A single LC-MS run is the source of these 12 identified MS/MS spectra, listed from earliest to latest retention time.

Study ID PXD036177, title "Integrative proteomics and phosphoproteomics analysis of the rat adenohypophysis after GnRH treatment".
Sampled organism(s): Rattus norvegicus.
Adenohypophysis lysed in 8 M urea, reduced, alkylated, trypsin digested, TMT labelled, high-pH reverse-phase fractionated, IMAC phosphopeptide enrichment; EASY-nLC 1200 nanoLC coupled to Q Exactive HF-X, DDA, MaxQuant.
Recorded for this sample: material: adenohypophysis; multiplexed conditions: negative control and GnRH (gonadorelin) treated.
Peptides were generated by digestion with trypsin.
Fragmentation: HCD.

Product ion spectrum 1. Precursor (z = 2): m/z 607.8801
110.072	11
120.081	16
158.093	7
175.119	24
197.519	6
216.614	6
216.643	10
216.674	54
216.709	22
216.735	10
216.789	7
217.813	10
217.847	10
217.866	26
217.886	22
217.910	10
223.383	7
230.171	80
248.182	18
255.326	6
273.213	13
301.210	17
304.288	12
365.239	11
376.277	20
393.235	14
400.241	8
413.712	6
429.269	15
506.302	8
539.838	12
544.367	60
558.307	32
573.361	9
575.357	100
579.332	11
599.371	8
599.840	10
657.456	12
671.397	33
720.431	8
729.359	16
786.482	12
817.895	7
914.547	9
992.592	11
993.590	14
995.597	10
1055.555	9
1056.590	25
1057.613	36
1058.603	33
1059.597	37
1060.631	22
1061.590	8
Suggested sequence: (+229.16)-AQELPAK(+229.16)
Confidence in the match: 98%
Runners-up: none
Modifications: a TMT 6/10/11-plex tag on the N-terminus and a TMT 6/10/11-plex tag on K7
Monoisotopic mass: 1213.7436 Da
Fragment annotation:
intact tag 230.171
a1 273.213
b1 301.210
y1 376.277
b2 429.269
y3 544.367
b3 558.307
precursor-NH3++ 599.371
y4 657.456
b4 671.397
y5 786.482
y6 914.547

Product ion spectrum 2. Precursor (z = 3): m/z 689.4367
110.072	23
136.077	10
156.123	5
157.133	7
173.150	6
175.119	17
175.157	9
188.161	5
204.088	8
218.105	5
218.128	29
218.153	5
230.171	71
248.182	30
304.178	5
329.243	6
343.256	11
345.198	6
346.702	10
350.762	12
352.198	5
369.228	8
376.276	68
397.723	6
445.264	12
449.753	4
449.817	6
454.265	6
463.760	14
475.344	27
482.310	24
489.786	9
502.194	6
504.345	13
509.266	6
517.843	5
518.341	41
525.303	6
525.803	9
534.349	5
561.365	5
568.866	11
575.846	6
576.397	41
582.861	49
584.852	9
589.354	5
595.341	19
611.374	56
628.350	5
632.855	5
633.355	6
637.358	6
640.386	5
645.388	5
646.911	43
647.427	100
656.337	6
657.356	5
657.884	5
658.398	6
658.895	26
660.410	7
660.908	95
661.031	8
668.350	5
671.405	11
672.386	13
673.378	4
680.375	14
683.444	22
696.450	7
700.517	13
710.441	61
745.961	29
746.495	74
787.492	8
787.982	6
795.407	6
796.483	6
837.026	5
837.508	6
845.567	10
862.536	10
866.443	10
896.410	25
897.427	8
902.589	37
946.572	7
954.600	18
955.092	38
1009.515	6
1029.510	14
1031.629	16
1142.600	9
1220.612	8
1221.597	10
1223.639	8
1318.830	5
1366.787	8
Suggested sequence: (+229.16)-LK(+229.16)PTHEGVVATVK(+229.16)
Confidence in the match: 99%
Runners-up: none
Modifications: a TMT 6/10/11-plex tag on the N-terminus, a TMT 6/10/11-plex tag on K2 and a TMT 6/10/11-plex tag on K13
Monoisotopic mass: 2065.2868 Da
Fragment annotation:
H immonium 110.072
intact tag 230.171
b1 343.256
b2++ 350.762
y1 376.276
b4++ 449.817
y2 475.344
b5++ 518.341
y9-H2O++ 575.846
y3 576.397
b6++ 582.861
y9++ 584.852
b7++ 611.374
y4 647.427
b8++ 660.908
precursor-H2O+++ 683.444
b2 700.517
b9++ 710.441
b10++ 745.961
y5 746.495
b11-H2O++ 787.492
b11-NH3++ 787.982
b11++ 796.483
b12-H2O++ 837.026
b12-NH3++ 837.508
y6 845.567
y12++ 862.536
y7 902.589
y8 1031.629
y11 1366.787

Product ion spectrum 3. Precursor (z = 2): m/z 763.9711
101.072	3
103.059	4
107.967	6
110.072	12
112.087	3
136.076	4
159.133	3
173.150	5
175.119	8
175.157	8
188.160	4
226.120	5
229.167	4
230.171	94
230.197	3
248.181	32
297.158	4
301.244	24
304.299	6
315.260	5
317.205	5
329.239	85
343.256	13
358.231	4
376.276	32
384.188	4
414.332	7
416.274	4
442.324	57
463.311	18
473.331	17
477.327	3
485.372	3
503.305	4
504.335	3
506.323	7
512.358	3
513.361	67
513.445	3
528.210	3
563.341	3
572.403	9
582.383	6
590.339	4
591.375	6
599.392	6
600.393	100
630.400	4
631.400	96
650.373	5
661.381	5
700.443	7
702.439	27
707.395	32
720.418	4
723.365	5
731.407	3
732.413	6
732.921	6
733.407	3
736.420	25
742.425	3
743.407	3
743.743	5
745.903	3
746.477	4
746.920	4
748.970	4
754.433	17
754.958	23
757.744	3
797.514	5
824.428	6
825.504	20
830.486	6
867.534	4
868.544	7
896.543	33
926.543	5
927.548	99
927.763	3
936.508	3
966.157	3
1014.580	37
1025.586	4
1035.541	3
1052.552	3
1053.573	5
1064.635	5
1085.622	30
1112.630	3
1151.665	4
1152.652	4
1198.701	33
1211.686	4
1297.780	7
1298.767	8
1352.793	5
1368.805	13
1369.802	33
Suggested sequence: (+229.16)-VIASPQAPASK(+229.16)
Confidence in the match: 99%
Runners-up: none
Modifications: a TMT 6/10/11-plex tag on the N-terminus and a TMT 6/10/11-plex tag on K11
Monoisotopic mass: 1525.9234 Da
Fragment annotation:
Q immonium 101.072
internal-PQ 226.120
intact tag 230.171
internal-PQA 297.158
a1 301.244
b1 329.239
y1 376.276
internal-ASPQ 384.188
a2 414.332
b2 442.324
y2 463.311
b3 513.361
b4-H2O 582.383
b4 600.393
y4 631.400
y5 702.439
a6 797.514
b6 825.504
a7 868.544
b7 896.543
y7 927.548
y8 1014.580
b9 1064.635
y9 1085.622
b10 1151.665
y10 1198.701

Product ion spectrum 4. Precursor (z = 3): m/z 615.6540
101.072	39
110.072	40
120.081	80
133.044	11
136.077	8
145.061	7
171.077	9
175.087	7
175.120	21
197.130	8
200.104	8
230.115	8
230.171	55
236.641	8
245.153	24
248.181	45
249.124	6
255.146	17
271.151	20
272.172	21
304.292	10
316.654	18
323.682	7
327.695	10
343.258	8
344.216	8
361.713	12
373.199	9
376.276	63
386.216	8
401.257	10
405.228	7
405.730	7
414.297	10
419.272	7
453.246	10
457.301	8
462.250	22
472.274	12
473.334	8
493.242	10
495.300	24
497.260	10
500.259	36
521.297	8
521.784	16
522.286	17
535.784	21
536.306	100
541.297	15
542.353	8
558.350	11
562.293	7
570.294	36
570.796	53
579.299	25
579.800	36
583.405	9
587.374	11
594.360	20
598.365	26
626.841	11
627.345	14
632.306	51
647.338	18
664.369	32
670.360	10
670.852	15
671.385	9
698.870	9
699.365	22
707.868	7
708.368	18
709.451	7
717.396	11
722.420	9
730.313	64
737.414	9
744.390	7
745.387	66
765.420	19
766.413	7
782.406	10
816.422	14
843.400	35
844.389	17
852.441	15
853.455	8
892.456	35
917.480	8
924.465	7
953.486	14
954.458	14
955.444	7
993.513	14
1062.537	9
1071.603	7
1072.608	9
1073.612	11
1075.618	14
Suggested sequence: (+229.16)-NQC(+57.02)LFTSTQC(+57.02)K(+229.16)
Confidence in the match: 99%
Runners-up: none
Modifications: a TMT 6/10/11-plex tag on the N-terminus, carbamidomethylation on C3, carbamidomethylation on C10 and a TMT 6/10/11-plex tag on K11
Monoisotopic mass: 1843.9326 Da
Fragment annotation:
Q immonium 101.072
F immonium 120.081
C(cam) immonium 133.044
intact tag 230.171
b1 344.216
y1 376.276
b2 472.274
y2 536.306
b3 632.306
y3-NH3 647.338
y3 664.369
a4 717.396
b4 745.387
y4 765.420
y5 852.441
b5 892.456
y6 953.486
b6 993.513
b7-H2O 1062.537

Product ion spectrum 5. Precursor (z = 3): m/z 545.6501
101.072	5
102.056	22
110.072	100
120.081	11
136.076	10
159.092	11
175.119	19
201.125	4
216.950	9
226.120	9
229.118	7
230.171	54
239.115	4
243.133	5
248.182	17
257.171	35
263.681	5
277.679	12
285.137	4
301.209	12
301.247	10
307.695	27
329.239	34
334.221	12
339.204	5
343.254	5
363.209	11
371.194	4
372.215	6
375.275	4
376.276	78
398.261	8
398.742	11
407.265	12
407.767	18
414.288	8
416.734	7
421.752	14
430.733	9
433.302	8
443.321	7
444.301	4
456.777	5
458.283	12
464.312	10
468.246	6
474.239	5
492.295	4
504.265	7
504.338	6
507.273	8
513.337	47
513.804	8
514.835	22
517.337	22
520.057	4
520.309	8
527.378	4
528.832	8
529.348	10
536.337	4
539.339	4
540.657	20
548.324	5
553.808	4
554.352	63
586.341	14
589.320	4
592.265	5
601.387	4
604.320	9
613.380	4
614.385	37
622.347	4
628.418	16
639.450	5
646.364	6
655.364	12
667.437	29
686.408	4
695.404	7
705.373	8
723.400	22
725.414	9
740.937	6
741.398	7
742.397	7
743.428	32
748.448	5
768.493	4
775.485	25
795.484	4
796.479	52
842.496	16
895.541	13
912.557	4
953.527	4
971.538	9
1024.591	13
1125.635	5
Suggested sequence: (+229.16)-IDQHHFVAVALR
Confidence in the match: 99%
Runners-up: none
Modifications: a TMT 6/10/11-plex tag on the N-terminus
Monoisotopic mass: 1633.9255 Da
Fragment annotation:
Q immonium 101.072
H immonium 110.072
F immonium 120.081
y1 175.119
intact tag 230.171
b1 343.254
b5++ 430.733
y8++ 456.777
b2 458.283
b6++ 504.265
y5 529.348
b7++ 553.808
b3 586.341
b8++ 589.320
y6 628.418
a4 695.404
b4 723.400
y7 775.485

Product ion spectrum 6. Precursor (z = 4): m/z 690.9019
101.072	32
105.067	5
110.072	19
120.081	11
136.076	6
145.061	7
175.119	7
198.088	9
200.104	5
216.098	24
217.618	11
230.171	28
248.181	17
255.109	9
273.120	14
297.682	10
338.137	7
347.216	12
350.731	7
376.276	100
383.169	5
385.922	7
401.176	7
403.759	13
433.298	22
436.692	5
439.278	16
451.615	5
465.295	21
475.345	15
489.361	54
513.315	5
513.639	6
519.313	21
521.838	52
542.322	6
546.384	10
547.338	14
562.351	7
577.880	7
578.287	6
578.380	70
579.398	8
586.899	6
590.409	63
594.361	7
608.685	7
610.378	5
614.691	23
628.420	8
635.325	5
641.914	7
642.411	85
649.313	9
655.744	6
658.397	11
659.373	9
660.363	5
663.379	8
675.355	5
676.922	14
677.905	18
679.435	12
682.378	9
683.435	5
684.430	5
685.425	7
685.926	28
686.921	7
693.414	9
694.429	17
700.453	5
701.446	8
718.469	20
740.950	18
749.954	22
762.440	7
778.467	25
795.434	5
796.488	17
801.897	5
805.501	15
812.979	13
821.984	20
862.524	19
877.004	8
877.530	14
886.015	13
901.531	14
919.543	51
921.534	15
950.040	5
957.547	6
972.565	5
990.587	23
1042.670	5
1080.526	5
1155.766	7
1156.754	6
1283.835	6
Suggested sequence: (+229.16)-K(+229.16)AAAELLQSQGSQAGGSQTLK(+229.16)
Confidence in the match: 99%
Runners-up: none
Modifications: a TMT 6/10/11-plex tag on the N-terminus, a TMT 6/10/11-plex tag on K1 and a TMT 6/10/11-plex tag on K21
Monoisotopic mass: 2759.5750 Da
Fragment annotation:
Q immonium 101.072
internal-GS 145.061
internal-QS-H2O 198.088
internal-QA 200.104
internal-QS 216.098
intact tag 230.171
internal-SQG-H2O 255.109
internal-SQG 273.120
y4-H2O++ 350.731
y1 376.276
internal-QSQG 401.176
b5++ 465.295
y2 489.361
b6++ 521.838
b7++ 578.380
y3 590.409
b8++ 642.411
b9-H2O++ 676.922
b9++ 685.926
y4-H2O 700.453
y4-NH3 701.446
y4 718.469
b10-H2O++ 740.950
b10++ 749.954
b11++ 778.467
y5 805.501
b12-H2O++ 812.979
b12++ 821.984
y6 862.524
b13-H2O++ 877.004
b13++ 886.015
y7-H2O 901.531
y7 919.543
b14++ 921.534
b15++ 950.040
y8-H2O 972.565
y8 990.587
b6 1042.670

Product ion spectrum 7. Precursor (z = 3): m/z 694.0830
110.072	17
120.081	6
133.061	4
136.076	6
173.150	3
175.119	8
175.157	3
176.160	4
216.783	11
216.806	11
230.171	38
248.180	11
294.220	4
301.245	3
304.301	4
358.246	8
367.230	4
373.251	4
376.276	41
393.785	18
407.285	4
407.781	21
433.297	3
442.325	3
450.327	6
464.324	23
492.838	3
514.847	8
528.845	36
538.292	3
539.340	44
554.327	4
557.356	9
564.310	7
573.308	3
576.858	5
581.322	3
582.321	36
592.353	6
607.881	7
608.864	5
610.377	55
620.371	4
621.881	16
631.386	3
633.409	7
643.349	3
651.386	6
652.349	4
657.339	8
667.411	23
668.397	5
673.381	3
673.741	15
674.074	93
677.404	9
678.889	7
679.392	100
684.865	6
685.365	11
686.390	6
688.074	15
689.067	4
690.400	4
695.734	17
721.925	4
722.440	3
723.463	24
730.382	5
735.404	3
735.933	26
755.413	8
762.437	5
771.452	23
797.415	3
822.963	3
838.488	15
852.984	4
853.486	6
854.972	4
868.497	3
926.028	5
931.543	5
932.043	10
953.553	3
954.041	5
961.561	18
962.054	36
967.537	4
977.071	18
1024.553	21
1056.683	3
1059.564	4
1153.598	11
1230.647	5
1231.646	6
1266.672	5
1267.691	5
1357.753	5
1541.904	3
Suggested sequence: (+229.16)-K(+229.16)QVLEGEDIAYK(+229.16)
Confidence in the match: 99%
Runners-up: none
Modifications: a TMT 6/10/11-plex tag on the N-terminus, a TMT 6/10/11-plex tag on K1 and a TMT 6/10/11-plex tag on K12
Monoisotopic mass: 2079.2184 Da
Fragment annotation:
Y immonium 136.076
intact tag 230.171
b1++ 294.220
b2++ 358.246
y1 376.276
b3++ 407.781
b4++ 464.324
b5++ 528.845
y2 539.340
b6++ 557.356
y3 610.377
b7++ 621.881
b8++ 679.392
precursor-H2O+++ 688.074
y4 723.463
b9++ 735.933
b10++ 771.452
y5 838.488
b11++ 852.984
b11++ isotope 853.486
y6 967.537
y7 1024.553
b5 1056.683
y8 1153.598
y9 1266.672
b10 1541.904

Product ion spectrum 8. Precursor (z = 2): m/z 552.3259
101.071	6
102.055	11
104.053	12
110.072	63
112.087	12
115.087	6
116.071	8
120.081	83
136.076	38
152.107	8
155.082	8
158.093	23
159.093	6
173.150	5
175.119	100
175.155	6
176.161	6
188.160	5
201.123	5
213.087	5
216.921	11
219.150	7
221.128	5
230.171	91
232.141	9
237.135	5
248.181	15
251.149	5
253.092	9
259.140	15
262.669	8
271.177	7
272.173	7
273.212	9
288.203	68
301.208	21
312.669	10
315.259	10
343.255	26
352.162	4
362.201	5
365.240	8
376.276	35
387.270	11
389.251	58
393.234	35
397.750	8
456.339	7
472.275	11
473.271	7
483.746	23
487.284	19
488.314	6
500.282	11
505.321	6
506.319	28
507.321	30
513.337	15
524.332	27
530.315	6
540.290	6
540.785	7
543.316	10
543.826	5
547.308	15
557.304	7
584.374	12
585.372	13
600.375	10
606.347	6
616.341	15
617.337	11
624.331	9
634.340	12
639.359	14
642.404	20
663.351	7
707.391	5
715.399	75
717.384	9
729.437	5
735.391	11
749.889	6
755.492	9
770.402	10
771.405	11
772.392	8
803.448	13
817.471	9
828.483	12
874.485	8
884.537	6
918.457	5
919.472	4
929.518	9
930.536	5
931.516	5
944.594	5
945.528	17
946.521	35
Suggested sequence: (+229.16)-AWLDITR
Confidence in the match: 98%
Runners-up: none
Modifications: a TMT 6/10/11-plex tag on the N-terminus
Monoisotopic mass: 1102.6338 Da
Fragment annotation:
R-NH3 immonium 112.087
y1-NH3 158.093
W immonium 159.093
y1 175.119
intact tag 230.171
y2-NH3 259.140
a1 273.212
b1 301.208
y3 389.251
b2 487.284
precursor-H2O++ 543.316
b3 600.375
b4 715.399
y6 803.448
b5 828.483
Further peaks fit a co-eluting peptide: (+229.16)-YPGSTFMDHVLR, 3+, precursor 551.29. Ions: y2 288.203, y3 387.270, y4 524.332, b3 547.308, b4 634.340, y5 639.359, b5 735.391, y6 770.402

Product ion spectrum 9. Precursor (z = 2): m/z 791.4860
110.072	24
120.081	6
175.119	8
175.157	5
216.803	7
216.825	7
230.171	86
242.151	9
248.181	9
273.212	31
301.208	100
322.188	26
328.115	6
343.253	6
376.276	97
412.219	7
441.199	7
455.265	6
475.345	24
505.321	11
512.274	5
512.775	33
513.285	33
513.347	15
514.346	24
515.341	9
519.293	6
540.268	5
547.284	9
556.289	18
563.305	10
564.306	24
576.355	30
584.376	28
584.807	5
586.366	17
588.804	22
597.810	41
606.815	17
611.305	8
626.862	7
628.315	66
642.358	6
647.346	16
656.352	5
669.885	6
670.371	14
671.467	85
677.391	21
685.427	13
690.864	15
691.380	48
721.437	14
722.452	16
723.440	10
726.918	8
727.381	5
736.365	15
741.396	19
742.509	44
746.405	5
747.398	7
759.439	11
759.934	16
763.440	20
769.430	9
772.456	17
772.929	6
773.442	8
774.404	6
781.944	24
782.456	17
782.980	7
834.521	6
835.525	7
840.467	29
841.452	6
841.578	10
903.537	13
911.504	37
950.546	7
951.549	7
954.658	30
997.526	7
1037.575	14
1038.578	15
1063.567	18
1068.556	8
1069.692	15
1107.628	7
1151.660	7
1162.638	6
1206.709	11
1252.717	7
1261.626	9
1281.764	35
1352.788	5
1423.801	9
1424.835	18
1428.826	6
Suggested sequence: (+229.16)-APDDLVAPVVK(+229.16)
Confidence in the match: 99%
Runners-up: none
Modifications: a TMT 6/10/11-plex tag on the N-terminus and a TMT 6/10/11-plex tag on K11
Monoisotopic mass: 1580.9543 Da
Fragment annotation:
intact tag 230.171
a1 273.212
b1 301.208
internal-PDD 328.115
y1 376.276
internal-PDDL 441.199
y2 475.345
b3 513.285
internal-PDDLV 540.268
internal-PDDLVA 611.305
b4 628.315
y4 671.467
b5 741.396
y5 742.509
precursor-NH3++ 782.980
b6 840.467
y6 841.578
b7 911.504
y7 954.658
y8 1069.692
b9 1107.628
y10 1281.764

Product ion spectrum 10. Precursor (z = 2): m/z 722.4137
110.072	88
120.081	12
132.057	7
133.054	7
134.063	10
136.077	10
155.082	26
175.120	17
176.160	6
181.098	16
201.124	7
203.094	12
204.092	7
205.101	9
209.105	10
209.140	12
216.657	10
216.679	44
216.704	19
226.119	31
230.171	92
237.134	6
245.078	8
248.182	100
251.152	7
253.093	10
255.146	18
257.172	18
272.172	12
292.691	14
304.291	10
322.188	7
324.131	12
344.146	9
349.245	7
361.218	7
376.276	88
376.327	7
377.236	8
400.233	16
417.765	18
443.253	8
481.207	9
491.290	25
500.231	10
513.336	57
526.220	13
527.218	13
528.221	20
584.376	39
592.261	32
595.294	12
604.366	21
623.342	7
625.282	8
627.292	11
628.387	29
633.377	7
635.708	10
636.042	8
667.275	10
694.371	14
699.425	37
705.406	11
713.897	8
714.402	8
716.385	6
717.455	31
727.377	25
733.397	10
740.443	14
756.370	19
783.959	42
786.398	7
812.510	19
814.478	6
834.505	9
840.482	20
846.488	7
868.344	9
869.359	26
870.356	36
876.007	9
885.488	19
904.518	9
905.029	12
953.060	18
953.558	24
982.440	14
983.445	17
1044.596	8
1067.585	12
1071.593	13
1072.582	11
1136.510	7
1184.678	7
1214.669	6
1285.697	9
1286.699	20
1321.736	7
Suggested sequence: (+229.16)-FNLLPTEQPR
Confidence in the match: 90%
Runners-up: none
Modifications: a TMT 6/10/11-plex tag on the N-terminus
Monoisotopic mass: 1442.8085 Da
Fragment annotation:
F immonium 120.081
y1 175.120
intact tag 230.171
y2-NH3 255.146
y2 272.172
a1 349.245
b1 377.236
y3 400.233
b2 491.290
b3 604.366
precursor-NH3++ 713.897
precursor-NH3++ isotope 714.402
b4 717.455
y6 727.377
y8 953.558
b7 1044.596
y9 1067.585

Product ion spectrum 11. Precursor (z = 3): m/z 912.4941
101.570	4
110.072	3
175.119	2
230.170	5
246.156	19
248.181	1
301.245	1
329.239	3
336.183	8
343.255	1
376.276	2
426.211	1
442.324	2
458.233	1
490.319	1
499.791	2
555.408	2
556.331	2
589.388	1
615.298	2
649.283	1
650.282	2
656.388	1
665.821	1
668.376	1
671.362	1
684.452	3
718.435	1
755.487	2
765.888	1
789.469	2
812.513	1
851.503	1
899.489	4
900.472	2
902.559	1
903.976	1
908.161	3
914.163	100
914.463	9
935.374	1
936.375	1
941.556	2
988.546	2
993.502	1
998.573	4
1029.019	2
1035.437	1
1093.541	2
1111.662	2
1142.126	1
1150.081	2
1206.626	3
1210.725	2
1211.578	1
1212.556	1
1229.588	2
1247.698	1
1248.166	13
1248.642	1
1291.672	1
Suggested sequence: (+229.16)-LVNEC(+57.02)LAEELPHIHAFEQK(+229.16)
Confidence in the match: 90%
Runners-up: none
Modifications: a TMT 6/10/11-plex tag on the N-terminus, carbamidomethylation on C5 and a TMT 6/10/11-plex tag on K19
Monoisotopic mass: 2734.4518 Da
Fragment annotation:
H immonium 110.072
intact tag 230.170
b1 343.255
y1 376.276
b2 442.324
y9++ 668.376
y6 988.546

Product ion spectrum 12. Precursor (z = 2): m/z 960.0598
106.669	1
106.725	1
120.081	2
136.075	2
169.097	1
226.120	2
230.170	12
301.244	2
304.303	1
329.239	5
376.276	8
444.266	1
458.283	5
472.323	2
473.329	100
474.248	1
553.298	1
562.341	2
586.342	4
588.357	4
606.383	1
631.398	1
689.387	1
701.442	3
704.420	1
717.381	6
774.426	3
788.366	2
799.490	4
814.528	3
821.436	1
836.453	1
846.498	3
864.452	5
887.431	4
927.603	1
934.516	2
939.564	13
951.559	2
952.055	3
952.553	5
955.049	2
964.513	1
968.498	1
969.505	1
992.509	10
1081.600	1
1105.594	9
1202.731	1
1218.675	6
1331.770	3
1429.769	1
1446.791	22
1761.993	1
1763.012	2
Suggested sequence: (+229.16)-VEQMFQILLDPK(+229.16)
Confidence in the match: 99%
Runners-up: none
Modifications: a TMT 6/10/11-plex tag on the N-terminus and a TMT 6/10/11-plex tag on K12
Monoisotopic mass: 1918.1004 Da
Fragment annotation:
F immonium 120.081
intact tag 230.170
a1 301.244
b1 329.239
y1 376.276
b2 458.283
y2 473.329
b3 586.342
y3 588.357
a4 689.387
y4 701.442
b4 717.381
y5 814.528
a5 836.453
b5 864.452
y6 927.603
a6 964.513
b6 992.509
b7 1105.594
y8 1202.731
b8 1218.675
b9 1331.770
b10-NH3 1429.769
b10 1446.791